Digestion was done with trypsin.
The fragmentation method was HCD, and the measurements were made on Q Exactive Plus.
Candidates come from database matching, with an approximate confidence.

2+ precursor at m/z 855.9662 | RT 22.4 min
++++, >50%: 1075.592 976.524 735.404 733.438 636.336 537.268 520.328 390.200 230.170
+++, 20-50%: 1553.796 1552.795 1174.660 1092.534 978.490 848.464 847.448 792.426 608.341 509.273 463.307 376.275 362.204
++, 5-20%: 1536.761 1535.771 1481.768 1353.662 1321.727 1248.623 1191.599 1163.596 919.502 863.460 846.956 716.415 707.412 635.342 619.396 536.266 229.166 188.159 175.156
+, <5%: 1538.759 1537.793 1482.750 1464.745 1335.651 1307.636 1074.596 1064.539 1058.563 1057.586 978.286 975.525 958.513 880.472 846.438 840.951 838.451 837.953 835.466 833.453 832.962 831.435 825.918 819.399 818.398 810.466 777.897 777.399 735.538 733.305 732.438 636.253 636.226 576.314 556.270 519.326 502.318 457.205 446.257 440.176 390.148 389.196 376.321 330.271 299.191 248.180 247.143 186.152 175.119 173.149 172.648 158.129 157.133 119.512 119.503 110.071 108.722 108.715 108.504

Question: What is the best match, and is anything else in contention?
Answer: (+229.16)-C(+57.02)FVVGADNVGSK(+229.16) (near certain, 99%)

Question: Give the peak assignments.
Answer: {"230.170": "whole tag", "247.143": "internal-FV", "362.204": "a1", "376.275": "y1", "390.200": "b1", "463.307": "y2", "502.318": "y3-H2O", "509.273": "a2", "520.328": "y3", "537.268": "b2", "608.341": "a3", "619.396": "y4", "636.336": "b3", "707.412": "a4", "716.415": "y5-NH3", "733.438": "y5", "735.404": "b4", "792.426": "b5", "831.435": "y6-NH3", "835.466": "a6", "846.956": "p-H2O²⁺", "847.448": "p-NH3²⁺", "848.464": "y6", "863.460": "b6", "919.502": "y7", "958.513": "y8-H2O", "976.524": "y8", "978.490": "b7", "1057.586": "y9-H2O", "1058.563": "y9-NH3", "1064.539": "a8", "1075.592": "y9", "1092.534": "b8", "1174.660": "y10", "1191.599": "b9", "1248.623": "b10", "1321.727": "y11", "1335.651": "b11"}

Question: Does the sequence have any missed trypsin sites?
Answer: None.

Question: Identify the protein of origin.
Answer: Large ribosomal subunit protein uL10 (RPLP0, P47826), residues 27 to 38.

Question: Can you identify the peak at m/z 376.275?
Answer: m/z 376.275 = y1; the last residue (K), charge 1+.

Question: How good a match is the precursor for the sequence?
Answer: The mass error is +0.1 ppm, as the calculated m/z is 855.9661.